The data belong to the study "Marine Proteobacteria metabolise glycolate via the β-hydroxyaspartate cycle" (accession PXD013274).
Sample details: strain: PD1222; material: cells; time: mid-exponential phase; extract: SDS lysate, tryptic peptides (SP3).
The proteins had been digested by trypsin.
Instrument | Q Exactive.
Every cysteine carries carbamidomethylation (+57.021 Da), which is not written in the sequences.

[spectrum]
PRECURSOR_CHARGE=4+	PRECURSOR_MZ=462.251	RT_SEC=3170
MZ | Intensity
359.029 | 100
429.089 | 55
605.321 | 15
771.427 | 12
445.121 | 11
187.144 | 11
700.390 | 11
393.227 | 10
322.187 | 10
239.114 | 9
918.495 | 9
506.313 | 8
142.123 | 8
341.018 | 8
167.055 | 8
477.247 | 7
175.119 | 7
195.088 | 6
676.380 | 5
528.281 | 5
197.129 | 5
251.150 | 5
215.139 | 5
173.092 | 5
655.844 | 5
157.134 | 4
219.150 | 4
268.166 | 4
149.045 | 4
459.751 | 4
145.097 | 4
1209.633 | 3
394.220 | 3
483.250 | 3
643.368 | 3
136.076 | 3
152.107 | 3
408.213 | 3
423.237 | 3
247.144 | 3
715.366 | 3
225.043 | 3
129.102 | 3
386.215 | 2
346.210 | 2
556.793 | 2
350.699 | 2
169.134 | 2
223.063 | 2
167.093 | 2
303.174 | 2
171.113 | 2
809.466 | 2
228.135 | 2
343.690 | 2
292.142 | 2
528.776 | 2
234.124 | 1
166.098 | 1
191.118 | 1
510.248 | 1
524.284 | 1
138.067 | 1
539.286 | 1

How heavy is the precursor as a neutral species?
First m/z − 1.00728, then × 4: 1844.975 Da.

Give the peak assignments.
175.12 is y_1; 322.19 is y_2; 393.23 is y_3; 506.31 is y_4; 643.37 is y_5; 700.39 is y_6; 350.70 is y_6^2+; 771.43 is y_7; 386.22 is y_7^2+; 918.50 is y_8; 459.75 is y_8^2+; 528.28 is y_9^2+; 556.79 is y_10^2+; 1209.63 is y_11; 605.32 is y_11^2+; 655.84 is y_12^2+; 483.25 is y_13^3+; 215.14 is b_2; 715.37 is y_13-H2O^2+; 197.13 is b_2-H2O; 268.17 is b_3-H2O; 187.14 is a_2; 292.14 is internal PGH; 423.24 is internal TALH; 510.25 is internal PGHFA

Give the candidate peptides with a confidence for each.
1) LTALHTPGHFAGHLAFR, probability 99%

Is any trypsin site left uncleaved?
Missed cleavages: none.

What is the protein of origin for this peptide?
Beta-lactamase domain protein (Pden_1772, A1B2X5), residues 138 to 154.

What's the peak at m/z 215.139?
m/z 215.139 is labelled b_2, which refers to the first 2 residues (LT), charge 1+.